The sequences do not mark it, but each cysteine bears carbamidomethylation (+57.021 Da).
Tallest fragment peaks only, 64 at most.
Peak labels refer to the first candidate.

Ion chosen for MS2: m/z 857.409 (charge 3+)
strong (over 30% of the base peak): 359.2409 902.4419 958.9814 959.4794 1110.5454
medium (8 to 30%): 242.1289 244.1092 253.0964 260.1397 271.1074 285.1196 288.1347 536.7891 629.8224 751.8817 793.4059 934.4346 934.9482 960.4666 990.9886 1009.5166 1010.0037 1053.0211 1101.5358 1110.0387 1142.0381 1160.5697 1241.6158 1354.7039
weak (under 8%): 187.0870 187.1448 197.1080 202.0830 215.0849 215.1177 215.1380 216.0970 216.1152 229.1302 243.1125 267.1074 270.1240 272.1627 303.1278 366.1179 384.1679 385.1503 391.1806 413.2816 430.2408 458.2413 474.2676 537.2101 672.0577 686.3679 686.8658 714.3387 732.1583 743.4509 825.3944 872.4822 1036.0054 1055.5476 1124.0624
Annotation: y3 at 359.2409, y4 at 474.2676, y6 at 743.4509, y7 at 872.4822, y9^2+ at 536.7891, y11^2+ at 629.8224, y12^2+ at 686.3679, y13^2+ at 751.8817, y14^2+ at 825.3944, y16^2+ at 934.4346, y17^2+ at 990.9886, y20^2+ at 1142.0381, b2 at 288.1347, y2-17 at 229.1302, y9-17 at 1055.5476, y11-17 at 1241.6158, y12-17 at 1354.7039, y14-64^2+ at 793.4059, y16-64^2+ at 902.4419, y17-64^2+ at 958.9814, y20-64^2+ at 1110.0387, b2-18 at 270.1240, b3-18 at 384.1679, b3-17 at 385.1503, a2 at 260.1397, int TNS-18 at 285.1196, int TNS at 303.1278, y12^2+ isotope at 686.8658, y17-64^2+ isotope at 959.4794, y20-64^2+ isotope at 1110.5454
Candidate sequences:
* WTNSTISMM[Oxidation]MLGEAEEIRDIAR	more likely than not, 70%
* WTNSTISM[Oxidation]MMLGEAEEIRDIAR	less likely, 25%
The site of the modification is ambiguous.
Observed mass: 2569.205 Da

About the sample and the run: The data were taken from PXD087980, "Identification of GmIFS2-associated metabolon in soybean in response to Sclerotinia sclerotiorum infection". Taxonomy: Glycine max. The sample: strain: Williams 82; material: stem; genotype: GmIFS2-YFP transgenic; treatment: Sclerotinia sclerotiorum infection; extract: anti-GFP co-immunoprecipitation. The sample was digested using trypsin. These spectra were measured on Q Exactive.